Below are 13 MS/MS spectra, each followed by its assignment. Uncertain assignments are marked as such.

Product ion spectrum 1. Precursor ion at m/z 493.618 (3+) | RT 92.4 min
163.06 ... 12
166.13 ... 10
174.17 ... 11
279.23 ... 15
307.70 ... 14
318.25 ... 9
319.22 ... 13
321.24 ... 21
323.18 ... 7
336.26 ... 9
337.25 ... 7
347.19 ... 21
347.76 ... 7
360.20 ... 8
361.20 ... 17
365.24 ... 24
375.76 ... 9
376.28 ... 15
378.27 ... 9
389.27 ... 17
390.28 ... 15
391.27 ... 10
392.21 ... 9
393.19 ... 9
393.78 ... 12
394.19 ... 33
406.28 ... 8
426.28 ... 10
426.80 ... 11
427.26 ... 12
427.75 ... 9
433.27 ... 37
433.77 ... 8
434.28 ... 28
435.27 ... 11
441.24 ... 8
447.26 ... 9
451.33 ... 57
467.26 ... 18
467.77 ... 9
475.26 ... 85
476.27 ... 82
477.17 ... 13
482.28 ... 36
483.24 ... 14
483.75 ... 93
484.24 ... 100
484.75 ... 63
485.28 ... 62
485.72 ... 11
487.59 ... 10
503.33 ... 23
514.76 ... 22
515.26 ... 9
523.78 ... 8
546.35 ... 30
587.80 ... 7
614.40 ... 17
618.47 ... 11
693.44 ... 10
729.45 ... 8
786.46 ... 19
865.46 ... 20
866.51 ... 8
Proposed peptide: (+304.21)-QIFGDYK(+304.21)
Match confidence: 99%
Fragment assignments:
307.70 y2^2
365.24 y3^2
375.76 b4^2
394.19 y4^2
433.27 b1 or b5^2
451.33 y1
467.26 y5^2
514.76 b6^2 or y6-H2O^2
523.78 y6^2
546.35 b2
614.40 y2
693.44 b3
729.45 y3
786.46 y4
865.46 b5
866.51 b5 iso1

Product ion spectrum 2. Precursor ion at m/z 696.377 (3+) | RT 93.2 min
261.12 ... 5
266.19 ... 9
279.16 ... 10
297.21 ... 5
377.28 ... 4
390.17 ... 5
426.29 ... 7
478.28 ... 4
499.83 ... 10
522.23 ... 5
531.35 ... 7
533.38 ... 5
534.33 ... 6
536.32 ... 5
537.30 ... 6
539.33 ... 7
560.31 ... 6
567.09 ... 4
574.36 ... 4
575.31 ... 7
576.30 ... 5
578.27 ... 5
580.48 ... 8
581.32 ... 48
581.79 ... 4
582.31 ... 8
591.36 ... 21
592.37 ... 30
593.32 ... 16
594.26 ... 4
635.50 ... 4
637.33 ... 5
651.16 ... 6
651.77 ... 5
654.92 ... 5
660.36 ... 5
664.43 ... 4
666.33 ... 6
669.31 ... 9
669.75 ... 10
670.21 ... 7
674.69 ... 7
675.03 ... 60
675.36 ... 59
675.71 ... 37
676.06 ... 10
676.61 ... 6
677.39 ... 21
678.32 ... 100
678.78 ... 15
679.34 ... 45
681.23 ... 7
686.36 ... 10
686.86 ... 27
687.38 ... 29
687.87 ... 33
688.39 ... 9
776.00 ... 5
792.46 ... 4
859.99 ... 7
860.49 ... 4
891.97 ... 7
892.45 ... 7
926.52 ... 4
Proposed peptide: (+304.21)-K(+304.21)NFYFLEM(+15.99)NTR
Match confidence: 90%
Fragment assignments:
499.83 b3^2
537.30 y4
581.32 b4^2
654.92 b5^2
666.33 y5
675.71 y10^2
776.00 b7^2
926.52 y7

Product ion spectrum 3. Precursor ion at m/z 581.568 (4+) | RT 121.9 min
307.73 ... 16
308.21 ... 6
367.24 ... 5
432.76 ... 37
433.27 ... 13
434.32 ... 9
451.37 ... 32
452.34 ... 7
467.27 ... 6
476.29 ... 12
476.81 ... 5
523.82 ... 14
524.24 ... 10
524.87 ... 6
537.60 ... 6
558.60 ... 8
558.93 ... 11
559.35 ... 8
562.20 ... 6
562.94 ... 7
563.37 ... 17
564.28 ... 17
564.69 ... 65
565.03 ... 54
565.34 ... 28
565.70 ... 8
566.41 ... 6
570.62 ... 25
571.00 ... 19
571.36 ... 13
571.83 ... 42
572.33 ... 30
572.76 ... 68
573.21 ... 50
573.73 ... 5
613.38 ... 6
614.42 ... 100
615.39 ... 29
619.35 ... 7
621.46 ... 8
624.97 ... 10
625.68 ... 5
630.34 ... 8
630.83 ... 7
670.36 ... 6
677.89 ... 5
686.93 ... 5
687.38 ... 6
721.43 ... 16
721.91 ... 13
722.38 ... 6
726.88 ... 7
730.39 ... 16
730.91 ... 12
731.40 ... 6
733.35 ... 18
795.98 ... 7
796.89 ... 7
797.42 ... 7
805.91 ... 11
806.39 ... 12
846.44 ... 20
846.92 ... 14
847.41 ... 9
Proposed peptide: (+304.21)-EAGGNMSIQFLGTVYK(+304.21)
Match confidence: 99%
Fragment assignments:
307.73 y2^2
451.37 y1
452.34 y1 iso1
562.20 b3
614.42 y2
615.39 y2 iso1
619.35 b4
630.34 y8^2
670.36 b10^2
686.93 y9^2
726.88 b11^2
730.39 y10^2
733.35 b5
795.98 y11^2
805.91 b13^2
846.44 b6-H2O or b14-H2O^2

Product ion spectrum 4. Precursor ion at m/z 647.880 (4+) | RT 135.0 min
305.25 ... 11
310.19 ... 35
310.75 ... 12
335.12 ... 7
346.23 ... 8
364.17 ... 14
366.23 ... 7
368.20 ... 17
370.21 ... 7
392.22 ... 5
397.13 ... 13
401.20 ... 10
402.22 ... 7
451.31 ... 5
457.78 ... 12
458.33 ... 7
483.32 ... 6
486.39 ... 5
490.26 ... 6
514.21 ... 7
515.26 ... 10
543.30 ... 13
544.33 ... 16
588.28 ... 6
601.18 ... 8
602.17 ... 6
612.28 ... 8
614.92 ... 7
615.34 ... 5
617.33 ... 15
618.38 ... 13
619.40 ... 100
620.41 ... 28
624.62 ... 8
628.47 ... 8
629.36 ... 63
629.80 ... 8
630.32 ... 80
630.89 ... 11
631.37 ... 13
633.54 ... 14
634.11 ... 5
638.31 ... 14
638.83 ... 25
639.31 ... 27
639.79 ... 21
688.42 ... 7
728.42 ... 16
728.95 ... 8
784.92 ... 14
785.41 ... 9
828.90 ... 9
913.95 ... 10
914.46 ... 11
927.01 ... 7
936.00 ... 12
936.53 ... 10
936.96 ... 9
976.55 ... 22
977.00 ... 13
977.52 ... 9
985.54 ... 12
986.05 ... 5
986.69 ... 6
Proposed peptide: (+304.21)-SPAQILQWQVLSNTVPAK(+304.21)
Match confidence: 90%
Fragment assignments:
310.19 y3^2
364.17 a1
392.22 b1
451.31 y1
617.33 y9^2
619.40 y3
620.41 y3 iso1
688.42 b4
728.42 b10^2
784.92 b11^2
914.46 b6
927.01 b14-H2O^2
936.00 b14^2
985.54 b15^2

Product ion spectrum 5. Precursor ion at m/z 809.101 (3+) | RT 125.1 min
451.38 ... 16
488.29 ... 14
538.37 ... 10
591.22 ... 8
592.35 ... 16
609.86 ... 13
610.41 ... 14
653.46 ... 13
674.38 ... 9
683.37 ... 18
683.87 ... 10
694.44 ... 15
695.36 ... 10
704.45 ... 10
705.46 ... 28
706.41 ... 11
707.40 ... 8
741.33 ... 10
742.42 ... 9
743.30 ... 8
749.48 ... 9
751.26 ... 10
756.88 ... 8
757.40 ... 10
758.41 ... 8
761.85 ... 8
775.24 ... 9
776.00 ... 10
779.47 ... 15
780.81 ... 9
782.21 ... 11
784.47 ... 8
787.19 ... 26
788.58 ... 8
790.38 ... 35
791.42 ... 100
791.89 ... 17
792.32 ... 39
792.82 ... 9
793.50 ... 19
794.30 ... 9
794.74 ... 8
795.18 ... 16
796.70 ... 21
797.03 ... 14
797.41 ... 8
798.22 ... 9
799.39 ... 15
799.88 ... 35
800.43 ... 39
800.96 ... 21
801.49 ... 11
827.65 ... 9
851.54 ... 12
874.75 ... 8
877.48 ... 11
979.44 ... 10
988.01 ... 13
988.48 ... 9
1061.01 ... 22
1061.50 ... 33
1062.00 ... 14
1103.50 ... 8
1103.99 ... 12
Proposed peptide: (+304.21)-AVNYVGAGTVEFIM(+15.99)DSK(+304.21)
Match confidence: 90%
Fragment assignments:
451.38 y1
538.37 y2
653.46 y3
683.37 b11^2
756.88 b12^2
800.43 y4
851.54 b5
988.01 b16^2

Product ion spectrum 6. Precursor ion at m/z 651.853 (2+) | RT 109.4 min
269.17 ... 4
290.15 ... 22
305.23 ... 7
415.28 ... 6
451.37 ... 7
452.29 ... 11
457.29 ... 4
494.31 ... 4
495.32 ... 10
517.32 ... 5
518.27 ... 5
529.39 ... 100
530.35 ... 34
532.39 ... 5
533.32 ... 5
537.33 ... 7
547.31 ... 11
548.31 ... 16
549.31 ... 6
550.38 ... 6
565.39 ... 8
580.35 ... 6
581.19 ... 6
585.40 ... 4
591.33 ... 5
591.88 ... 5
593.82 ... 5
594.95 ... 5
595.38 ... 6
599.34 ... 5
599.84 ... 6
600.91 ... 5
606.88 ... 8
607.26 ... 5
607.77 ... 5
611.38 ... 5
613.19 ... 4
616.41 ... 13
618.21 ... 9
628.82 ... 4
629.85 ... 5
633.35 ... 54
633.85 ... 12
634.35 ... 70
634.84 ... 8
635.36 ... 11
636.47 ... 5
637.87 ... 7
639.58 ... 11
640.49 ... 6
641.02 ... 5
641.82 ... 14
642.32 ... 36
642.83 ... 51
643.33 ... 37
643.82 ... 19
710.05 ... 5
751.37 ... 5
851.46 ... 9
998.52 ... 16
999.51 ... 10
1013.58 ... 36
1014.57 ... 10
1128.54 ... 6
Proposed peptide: unknown

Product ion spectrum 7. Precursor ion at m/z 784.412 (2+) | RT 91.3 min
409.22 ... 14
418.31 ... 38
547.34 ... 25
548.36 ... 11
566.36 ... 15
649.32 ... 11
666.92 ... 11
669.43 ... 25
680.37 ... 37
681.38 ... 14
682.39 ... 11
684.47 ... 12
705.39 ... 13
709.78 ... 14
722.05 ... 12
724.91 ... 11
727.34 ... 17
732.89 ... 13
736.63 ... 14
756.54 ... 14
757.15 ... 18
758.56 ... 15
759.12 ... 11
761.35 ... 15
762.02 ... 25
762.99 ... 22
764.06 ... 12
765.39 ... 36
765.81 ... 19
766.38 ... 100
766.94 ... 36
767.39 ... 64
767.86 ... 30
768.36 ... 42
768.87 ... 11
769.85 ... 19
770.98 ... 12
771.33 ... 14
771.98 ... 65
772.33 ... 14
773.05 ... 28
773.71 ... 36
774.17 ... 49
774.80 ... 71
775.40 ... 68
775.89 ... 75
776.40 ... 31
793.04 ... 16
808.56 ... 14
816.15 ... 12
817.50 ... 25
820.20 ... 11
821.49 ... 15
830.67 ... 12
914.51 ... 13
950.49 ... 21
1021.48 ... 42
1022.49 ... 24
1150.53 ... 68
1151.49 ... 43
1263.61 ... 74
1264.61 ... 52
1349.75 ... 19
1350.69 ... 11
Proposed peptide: (+304.21)-LEAENNLAAYR
Match confidence: 25%
Fragment assignments:
409.22 y3
418.31 b1
547.34 b2
548.36 b2 iso1
775.40 precursor-H2O^2
821.49 y7
950.49 y8
1021.48 y9
1022.49 y9 iso1
1150.53 y10
1151.49 y10 iso1

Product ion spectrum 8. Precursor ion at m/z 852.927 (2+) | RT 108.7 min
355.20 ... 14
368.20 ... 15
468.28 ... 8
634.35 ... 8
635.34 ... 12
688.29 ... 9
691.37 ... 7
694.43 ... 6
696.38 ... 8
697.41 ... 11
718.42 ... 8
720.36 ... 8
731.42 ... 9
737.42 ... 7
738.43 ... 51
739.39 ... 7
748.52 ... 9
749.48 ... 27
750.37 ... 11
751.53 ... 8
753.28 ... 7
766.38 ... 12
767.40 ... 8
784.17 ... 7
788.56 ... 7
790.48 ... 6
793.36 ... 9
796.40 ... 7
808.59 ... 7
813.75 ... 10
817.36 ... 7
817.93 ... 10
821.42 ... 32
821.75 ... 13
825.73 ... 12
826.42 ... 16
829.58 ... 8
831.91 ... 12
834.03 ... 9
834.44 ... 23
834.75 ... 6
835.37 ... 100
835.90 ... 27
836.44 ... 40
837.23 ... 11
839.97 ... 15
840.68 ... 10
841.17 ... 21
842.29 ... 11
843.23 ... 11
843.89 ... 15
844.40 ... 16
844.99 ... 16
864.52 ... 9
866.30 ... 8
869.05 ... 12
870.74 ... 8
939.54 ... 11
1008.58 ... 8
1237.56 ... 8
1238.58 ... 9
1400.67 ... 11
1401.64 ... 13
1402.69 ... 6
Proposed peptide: (+304.21)-YGGDEIPFSPYR
Match confidence: 45%
Fragment assignments:
468.28 b1
697.41 b4
749.48 y6-NH3
750.37 y6-NH3 iso1
766.38 y6
808.59 b5-H2O
826.42 b5
843.89 precursor-H2O^2
939.54 b6
1237.56 y11

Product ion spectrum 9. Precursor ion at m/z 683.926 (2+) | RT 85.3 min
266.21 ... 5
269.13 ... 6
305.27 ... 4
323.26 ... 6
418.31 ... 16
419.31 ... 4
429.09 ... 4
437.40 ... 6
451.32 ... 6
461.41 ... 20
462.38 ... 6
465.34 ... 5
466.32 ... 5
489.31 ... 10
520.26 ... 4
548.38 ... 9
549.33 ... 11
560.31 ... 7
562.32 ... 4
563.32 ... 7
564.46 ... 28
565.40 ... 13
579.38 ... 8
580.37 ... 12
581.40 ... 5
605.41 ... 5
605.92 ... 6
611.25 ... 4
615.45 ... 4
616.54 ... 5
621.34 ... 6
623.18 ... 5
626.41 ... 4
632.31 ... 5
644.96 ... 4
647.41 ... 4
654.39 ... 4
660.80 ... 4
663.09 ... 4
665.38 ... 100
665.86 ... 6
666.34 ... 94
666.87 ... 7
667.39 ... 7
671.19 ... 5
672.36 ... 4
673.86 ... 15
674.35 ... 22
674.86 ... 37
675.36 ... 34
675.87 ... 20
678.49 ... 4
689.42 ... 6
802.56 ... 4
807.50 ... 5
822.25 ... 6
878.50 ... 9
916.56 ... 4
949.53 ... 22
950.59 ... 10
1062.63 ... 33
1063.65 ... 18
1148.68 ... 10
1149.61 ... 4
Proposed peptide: (+304.21)-LAAELNK(+304.21)
Match confidence: 90%
Fragment assignments:
418.31 b1
419.31 b1 iso1
451.32 y1
461.41 a2
489.31 b2
548.38 y2-NH3
560.31 b3
674.86 precursor-H2O^2
678.49 y3
689.42 b4
802.56 b5
807.50 y4
878.50 y5
916.56 b6
949.53 y6
950.59 y6 iso1

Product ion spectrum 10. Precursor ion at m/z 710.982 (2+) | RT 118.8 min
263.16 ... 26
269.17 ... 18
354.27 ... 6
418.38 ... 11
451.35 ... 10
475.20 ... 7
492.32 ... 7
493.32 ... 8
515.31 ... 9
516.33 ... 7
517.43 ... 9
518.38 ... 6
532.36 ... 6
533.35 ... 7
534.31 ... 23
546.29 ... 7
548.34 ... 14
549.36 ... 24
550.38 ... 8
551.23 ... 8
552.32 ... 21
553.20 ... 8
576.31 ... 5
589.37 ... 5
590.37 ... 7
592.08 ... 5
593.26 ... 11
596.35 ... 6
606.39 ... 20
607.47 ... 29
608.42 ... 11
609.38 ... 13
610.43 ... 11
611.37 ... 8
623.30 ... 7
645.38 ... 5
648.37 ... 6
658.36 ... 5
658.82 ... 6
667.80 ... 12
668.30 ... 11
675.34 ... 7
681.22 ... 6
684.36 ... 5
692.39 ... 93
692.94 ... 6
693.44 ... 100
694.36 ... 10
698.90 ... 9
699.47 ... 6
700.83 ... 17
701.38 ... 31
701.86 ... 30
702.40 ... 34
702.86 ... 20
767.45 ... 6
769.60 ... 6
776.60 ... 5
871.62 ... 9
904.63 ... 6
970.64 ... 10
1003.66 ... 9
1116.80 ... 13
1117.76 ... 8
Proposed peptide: (+304.21)-LVQLLVK(+304.21)
Match confidence: 60%
Fragment assignments:
418.38 b1
451.35 y1
517.43 b2
532.36 y2-H2O
533.35 y2-NH3
645.38 b3
702.40 precursor-H2O^2
776.60 y4
871.62 b5
904.63 y5
970.64 b6
1003.66 y6

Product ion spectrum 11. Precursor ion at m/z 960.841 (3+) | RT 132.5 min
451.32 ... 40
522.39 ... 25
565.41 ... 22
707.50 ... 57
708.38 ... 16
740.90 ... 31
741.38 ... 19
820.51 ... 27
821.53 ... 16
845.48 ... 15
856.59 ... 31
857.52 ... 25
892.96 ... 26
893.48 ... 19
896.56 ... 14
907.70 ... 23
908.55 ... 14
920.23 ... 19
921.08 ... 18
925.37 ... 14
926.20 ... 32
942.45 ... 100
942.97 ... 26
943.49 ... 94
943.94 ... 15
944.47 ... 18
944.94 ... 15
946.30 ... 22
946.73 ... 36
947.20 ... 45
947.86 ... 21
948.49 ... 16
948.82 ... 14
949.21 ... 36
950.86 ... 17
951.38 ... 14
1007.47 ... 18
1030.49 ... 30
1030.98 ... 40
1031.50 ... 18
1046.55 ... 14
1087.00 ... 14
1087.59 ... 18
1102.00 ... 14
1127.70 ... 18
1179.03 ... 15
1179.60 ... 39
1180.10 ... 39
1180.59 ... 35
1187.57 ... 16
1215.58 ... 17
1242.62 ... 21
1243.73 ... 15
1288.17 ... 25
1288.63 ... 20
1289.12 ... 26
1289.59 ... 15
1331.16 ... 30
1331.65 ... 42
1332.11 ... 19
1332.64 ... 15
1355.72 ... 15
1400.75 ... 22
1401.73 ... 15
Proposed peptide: not identified

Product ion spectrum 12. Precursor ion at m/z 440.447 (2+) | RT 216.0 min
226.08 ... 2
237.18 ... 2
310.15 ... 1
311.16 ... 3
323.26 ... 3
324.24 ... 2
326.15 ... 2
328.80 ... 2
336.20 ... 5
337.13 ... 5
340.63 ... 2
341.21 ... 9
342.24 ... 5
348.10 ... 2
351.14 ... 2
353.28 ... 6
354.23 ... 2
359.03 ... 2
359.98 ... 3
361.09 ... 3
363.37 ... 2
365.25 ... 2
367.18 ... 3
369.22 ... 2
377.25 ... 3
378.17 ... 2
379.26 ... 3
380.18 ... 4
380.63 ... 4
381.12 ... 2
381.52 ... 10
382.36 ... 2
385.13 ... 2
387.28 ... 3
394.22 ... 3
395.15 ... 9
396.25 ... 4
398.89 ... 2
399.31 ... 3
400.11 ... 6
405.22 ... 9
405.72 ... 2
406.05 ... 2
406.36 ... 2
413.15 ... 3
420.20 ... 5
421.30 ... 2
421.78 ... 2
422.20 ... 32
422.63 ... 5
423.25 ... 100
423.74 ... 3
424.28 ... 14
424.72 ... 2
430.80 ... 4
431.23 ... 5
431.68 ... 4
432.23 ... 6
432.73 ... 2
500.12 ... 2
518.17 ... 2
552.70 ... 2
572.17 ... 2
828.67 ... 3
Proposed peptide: no reliable match

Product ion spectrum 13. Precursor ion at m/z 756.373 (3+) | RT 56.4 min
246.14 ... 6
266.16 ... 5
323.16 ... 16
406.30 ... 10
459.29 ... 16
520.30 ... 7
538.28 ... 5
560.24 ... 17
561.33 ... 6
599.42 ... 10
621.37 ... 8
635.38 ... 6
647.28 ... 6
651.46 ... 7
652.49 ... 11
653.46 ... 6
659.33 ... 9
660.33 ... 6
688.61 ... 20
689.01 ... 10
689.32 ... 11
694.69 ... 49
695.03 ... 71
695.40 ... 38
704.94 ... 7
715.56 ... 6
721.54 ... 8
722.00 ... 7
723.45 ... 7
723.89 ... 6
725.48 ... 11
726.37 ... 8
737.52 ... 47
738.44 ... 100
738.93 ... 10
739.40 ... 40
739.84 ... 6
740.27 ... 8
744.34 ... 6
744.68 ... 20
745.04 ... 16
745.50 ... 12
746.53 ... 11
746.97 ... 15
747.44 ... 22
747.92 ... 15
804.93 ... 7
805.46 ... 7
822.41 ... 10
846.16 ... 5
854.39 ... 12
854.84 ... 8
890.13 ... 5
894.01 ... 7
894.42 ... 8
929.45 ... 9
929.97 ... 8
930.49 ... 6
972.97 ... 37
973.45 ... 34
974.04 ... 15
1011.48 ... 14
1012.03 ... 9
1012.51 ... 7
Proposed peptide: (+304.21)-NAHSATTWSGQYVGGAEAR
Match confidence: 30%
Fragment assignments:
246.14 y2
560.24 y6
561.33 y6 iso1
599.42 a3
659.33 y7 or b10^2
723.45 b11^2
804.93 b12^2
822.41 y8
854.39 b13^2
1011.48 b17^2

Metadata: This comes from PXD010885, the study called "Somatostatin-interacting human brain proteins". Taxonomy: Homo sapiens. Sample details: material: brain frontal lobe extract; clinical group: non-dementia postmortem; extract: streptavidin affinity capture eluate with biotinylated somatostatin peptide baits; mixed baits: SST28, SST14, SST14Δ7–10 control. Digestion: trypsin. The instrument in this experiment was Orbitrap Fusion ETD; ions were fragmented by CID. Expect fragment mass errors of up to 0.5 m/z.